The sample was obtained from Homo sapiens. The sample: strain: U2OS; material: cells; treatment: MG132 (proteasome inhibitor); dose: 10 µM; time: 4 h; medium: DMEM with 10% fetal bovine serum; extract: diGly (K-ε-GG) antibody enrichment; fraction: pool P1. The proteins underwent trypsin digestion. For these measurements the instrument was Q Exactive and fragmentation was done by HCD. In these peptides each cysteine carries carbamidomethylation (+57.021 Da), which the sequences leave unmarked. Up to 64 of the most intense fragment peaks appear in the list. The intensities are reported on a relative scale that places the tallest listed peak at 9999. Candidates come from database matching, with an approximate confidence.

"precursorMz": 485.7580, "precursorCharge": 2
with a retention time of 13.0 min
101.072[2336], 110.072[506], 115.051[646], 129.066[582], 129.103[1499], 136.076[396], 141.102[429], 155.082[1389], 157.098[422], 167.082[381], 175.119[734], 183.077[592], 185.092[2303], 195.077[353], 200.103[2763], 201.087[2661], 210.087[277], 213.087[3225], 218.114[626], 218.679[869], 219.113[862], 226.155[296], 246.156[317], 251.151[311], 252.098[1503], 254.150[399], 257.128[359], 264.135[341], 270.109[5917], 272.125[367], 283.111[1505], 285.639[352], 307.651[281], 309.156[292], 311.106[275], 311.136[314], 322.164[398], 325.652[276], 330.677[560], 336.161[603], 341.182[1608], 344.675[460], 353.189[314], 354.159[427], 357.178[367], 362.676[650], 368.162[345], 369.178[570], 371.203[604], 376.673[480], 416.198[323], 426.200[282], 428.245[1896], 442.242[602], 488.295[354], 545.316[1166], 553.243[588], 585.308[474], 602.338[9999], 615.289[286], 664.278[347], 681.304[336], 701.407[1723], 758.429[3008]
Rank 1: DPGVGGK[GG]AR
Match probability: 0.99
Not ruled out: none in contention
Formula: C39H67N15O14
Calculated monoisotopic mass: 969.4992 Da
Bond coverage: 8 of 8
Organism: Homo sapiens
Neutral mass: 969.501 Da
Residues the ladder does not order: none
Fragment matches:
175.119  y1
246.156  y2
488.295  y3
545.316  y4
602.338  y5
701.407  y6
758.429  y7
428.245  y8(2+)
213.087  b2
270.109  b3
369.178  b4
426.200  b5
585.308  y5-17
371.203  y7-17(2+)
195.077  b2-18
252.098  b3-18
185.092  a2
341.182  a4
115.051  GG internal
129.103  GV-28 internal
155.082  PG internal
157.098  GV internal
254.150  PGV internal